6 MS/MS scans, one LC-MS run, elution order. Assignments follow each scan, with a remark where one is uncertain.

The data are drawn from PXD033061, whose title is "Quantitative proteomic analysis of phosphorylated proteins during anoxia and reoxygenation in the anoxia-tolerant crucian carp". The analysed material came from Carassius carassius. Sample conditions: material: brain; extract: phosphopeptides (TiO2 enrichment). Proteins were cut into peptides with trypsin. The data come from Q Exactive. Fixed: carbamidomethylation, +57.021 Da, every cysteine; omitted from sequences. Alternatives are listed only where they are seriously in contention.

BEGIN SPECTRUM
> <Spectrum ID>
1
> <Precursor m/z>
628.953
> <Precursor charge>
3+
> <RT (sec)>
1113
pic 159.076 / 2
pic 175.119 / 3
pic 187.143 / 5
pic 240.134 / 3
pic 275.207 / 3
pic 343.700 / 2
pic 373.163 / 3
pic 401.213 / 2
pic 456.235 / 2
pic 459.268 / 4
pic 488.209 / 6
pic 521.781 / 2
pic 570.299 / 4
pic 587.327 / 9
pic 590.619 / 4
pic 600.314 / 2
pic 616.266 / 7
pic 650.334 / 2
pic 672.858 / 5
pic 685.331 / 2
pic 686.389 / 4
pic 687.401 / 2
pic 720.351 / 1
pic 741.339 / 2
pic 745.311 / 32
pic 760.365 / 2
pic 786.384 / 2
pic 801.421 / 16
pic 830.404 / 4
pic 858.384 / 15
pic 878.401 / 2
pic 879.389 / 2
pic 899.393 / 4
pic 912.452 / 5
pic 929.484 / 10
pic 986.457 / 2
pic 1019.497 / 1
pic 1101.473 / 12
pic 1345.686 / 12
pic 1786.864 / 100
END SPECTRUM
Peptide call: TRDDQELQDVQSRS(+79.97)K (0.80) or TRDDQELQDVQS(+79.97)RSK (0.20)
Peaks accounted for (top candidate): y7 (899.393); b4 (488.209); b5 (616.266); b6 (745.311); b6++ (373.163); b7 (858.384); b8 (986.457); b9 (1101.473); b13++ (786.384); y4-H3PO4 (459.268); y5-H3PO4 (587.327); y6-H3PO4 (686.389); y6-H3PO4++ (343.700); y7-H3PO4 (801.421); y7-H3PO4++ (401.213); y8-H3PO4 (929.484); y9-H3PO4++ (521.781); y11-H3PO4++ (650.334); a7 (830.404)

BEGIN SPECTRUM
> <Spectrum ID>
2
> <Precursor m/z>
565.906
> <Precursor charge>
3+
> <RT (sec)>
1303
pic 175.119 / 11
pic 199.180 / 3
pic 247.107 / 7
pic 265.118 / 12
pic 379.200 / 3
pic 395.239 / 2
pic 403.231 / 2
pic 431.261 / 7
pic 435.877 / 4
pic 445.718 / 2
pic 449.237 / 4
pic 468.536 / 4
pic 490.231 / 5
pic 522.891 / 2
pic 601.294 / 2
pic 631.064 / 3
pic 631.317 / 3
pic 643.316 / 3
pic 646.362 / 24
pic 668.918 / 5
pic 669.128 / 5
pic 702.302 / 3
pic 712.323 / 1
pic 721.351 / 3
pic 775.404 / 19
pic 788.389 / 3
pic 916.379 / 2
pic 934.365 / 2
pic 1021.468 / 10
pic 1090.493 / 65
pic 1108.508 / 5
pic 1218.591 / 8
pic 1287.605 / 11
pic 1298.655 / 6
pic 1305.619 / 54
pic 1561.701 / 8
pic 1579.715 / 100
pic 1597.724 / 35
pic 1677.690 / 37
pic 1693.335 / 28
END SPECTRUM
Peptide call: EYS(+79.97)KSMDESRLDR (0.55) or EYSKS(+79.97)MDESRLDR (0.45)
Peaks accounted for (top candidate): y1 (175.119); y3 (403.231); y5 (646.362); y6 (775.404); y7++ (445.718); y8 (1021.468); y9 (1108.508); y11++ (702.302); y11+++ (468.536); y12+++ (522.891); y6-H2O++ (379.200); y9-H2O (1090.493); y10-H2O (1218.591); y11-H3PO4 (1305.619); b4-H3PO4 (490.231); b12-H3PO4++ (712.323); a2 (265.118)

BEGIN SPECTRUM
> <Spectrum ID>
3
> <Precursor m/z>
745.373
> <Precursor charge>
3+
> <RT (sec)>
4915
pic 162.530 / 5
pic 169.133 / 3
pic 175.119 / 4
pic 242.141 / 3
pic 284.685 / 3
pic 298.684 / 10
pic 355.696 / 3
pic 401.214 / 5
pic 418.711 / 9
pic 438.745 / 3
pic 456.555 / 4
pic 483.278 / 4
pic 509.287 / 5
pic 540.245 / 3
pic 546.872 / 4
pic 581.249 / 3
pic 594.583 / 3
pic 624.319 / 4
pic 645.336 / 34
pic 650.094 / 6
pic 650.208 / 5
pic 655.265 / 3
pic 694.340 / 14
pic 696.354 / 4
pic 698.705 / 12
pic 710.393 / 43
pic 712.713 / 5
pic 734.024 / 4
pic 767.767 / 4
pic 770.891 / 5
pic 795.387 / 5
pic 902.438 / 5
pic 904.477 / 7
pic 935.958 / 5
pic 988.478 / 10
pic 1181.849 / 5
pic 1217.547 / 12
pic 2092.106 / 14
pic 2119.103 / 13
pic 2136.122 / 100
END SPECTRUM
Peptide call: RRTS(+79.97)IPLLNDSQQPFPER (0.55) or RRT(+79.97)SIPLLNDSQQPFPER (0.35)
Peaks accounted for (top candidate): y1 (175.119); y3 (401.214); y5 (645.336); y8 (988.478); y10 (1217.547); y13++ (770.891); b4 (581.249); b5 (694.340); b7 (904.477); b8++ (509.287); b13++ (795.387); b4-H3PO4 (483.278); b4-H3PO4++ (242.141); b5-H3PO4++ (298.684); prec-H3PO4+++ (712.713)

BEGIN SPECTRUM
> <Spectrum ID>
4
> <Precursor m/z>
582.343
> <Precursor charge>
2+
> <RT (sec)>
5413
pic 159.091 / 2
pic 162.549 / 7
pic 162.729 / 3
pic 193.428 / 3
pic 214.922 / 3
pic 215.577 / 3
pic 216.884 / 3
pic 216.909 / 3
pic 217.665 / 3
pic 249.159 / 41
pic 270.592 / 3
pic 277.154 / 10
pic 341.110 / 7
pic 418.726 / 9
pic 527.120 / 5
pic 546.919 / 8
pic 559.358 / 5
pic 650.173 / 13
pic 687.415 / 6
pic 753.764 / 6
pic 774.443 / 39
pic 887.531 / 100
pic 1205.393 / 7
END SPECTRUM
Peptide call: YIISQLGLTR (0.90)
Modified residues: none; Elemental formula: C53H90N14O15; Matched intensity: 69%; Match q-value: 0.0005
Peaks accounted for: y5 (559.358); y6 (687.415); y7 (774.443); y8 (887.531); b2 (277.154); a2 (249.159)

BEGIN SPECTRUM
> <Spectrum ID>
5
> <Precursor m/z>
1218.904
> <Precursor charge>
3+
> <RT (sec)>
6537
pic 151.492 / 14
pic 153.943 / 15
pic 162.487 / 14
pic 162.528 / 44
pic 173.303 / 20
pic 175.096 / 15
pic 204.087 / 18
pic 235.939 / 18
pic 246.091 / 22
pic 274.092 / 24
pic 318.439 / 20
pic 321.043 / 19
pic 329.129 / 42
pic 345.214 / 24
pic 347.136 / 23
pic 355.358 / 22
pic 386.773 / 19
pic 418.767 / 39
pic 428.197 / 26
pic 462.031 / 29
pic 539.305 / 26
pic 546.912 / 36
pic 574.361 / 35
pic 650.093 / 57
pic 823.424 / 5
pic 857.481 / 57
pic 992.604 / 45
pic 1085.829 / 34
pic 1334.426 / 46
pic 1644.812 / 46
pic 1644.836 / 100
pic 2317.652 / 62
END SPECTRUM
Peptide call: NMTVEQLWTGSPTS(+79.97)PTAEPSATSAATTPADTKPTK (0.25) or NMTVEQLWTGS(+79.97)PTSPTAEPSATSAATTPADTKPTK (0.20) or another sequence or form (0.55)
Peaks accounted for (top candidate): y3 (345.214); y5 (574.361); y8 (857.481); y17 (1644.836); b2 (246.091); b3 (347.136); b3-H2O (329.129); b4-H2O (428.197)

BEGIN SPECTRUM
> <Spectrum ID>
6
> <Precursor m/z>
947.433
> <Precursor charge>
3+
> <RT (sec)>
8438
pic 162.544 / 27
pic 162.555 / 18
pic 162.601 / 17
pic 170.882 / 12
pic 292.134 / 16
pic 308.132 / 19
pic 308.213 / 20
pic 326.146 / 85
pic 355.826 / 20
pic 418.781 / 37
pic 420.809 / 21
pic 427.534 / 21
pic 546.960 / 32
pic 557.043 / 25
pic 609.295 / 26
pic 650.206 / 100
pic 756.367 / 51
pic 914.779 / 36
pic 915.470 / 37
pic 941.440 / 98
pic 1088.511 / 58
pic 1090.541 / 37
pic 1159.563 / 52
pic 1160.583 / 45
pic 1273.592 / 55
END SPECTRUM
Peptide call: STHPLLNKS(+79.97)QS(+79.97)LTNAFNAFGETFR (0.60) or STHPLLNKSQS(+79.97)LT(+79.97)NAFNAFGETFR (0.10) or STHPLLNKS(+79.97)QSLT(+79.97)NAFNAFGETFR (0.05) or another sequence or form (0.25)
Peaks accounted for (top candidate): y5 (609.295); y6 (756.367); y8 (941.440); y9 (1088.511); y10 (1159.563); y11 (1273.592); b3 (326.146); b3-H2O (308.132); prec-H3PO4+++ (914.779)